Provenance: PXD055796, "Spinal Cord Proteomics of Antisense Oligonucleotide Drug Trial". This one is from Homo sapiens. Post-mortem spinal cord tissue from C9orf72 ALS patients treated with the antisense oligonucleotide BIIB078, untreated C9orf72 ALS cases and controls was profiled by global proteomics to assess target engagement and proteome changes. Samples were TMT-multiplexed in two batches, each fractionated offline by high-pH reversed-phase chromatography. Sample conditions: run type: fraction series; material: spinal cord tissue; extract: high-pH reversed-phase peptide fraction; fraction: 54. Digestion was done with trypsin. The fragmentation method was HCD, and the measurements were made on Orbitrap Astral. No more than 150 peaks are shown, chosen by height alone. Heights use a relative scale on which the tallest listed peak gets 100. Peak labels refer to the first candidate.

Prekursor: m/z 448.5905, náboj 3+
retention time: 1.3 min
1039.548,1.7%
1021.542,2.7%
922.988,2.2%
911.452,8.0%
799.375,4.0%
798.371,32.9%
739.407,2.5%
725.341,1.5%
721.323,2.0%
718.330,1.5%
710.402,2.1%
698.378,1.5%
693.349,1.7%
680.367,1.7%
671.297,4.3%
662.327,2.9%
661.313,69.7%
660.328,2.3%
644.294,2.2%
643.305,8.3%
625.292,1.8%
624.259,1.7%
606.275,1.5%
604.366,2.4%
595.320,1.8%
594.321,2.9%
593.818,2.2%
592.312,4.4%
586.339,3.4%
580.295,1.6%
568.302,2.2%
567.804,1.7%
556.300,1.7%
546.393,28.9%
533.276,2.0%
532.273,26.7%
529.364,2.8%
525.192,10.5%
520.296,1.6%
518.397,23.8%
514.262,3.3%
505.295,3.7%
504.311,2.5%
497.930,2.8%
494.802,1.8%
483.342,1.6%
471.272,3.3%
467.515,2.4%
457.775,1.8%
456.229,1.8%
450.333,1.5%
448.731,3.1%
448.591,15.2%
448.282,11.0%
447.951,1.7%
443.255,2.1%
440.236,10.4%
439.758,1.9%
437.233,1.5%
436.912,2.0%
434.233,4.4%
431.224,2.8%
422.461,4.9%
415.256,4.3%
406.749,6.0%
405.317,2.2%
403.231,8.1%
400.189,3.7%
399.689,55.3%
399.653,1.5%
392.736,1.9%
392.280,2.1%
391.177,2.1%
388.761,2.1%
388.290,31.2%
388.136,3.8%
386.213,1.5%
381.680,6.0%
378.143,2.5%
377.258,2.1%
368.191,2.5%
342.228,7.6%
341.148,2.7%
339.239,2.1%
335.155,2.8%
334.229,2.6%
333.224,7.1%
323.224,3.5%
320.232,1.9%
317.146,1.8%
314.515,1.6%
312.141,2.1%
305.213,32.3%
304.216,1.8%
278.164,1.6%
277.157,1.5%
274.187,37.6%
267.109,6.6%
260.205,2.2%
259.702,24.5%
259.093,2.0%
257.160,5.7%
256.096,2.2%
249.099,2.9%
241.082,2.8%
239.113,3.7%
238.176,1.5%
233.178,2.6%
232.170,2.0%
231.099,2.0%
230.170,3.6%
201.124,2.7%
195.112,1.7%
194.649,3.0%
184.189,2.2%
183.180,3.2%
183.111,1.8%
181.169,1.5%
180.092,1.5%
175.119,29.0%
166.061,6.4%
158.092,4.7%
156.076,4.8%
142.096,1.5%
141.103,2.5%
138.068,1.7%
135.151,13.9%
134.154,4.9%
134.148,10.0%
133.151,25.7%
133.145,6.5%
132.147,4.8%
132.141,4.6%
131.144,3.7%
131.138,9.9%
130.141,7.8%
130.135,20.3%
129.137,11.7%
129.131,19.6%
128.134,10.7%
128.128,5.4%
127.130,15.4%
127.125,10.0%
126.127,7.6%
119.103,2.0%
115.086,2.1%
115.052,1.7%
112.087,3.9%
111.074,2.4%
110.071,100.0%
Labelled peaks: 110.071 [imm. H] | 111.074 [imm. H 13C] | 112.087 [imm. R-NH3] | 126.127 [reporter ion] | 127.125 [reporter ion] | 127.130 [reporter ion] | 128.128 [reporter ion] | 128.134 [reporter ion] | 129.131 [reporter ion] | 129.137 [reporter ion] | 130.135 [reporter ion] | 130.141 [reporter ion] | 131.138 [reporter ion] | 131.144 [reporter ion] | 132.141 [reporter ion] | 132.147 [reporter ion] | 133.145 [reporter ion] | 133.151 [reporter ion] | 134.148 [reporter ion] | 134.154 [reporter ion] | 135.151 [reporter ion] | 158.092 [y1-NH3] | 175.119 [y1] | 239.113 [HE-CO internal] | 241.082 [EE-H2O internal] | 249.099 [HE-H2O internal] | 257.160 [y2-NH3] | 259.093 [EE internal] | 267.109 [HE internal] | 274.187 [y2] | 305.213 [tag ion] | 333.224 [b3-H2O(2+)] | 342.228 [b3(2+)] | 388.136 [EEE internal] | 391.177 [y6-NH3(2+)] | 399.689 [y6(2+)] | 400.189 [y6(2+) 13C] | 403.231 [y3] | 405.317 [a1] | 406.749 [b4(2+)] | 448.591 [precursor(3+)] | 456.229 [y7(2+)] | 471.272 [b5(2+)] | 514.262 [y4-H2O] | 518.397 [a2] | 525.192 [HEEE internal] | 529.364 [b2-NH3] | 532.273 [y4] | 533.276 [y4 13C] | 546.393 [b2] | 643.305 [y5-H2O] | 644.294 [y5-NH3] | 661.313 [y5] | 798.371 [y6] | 799.375 [y6 13C] | 911.452 [y7]
Proposed peptide: K[TMTpro]IHEEEVR
Conf.: toss-up
Could also be: [TMTpro]-KIHEEEVR (toss-up)
Protein: Glial fibrillary acidic protein (GFAP, P14136) | Location: 202-209 | Species: Homo sapiens | Measured neutral mass: 1342.750 Da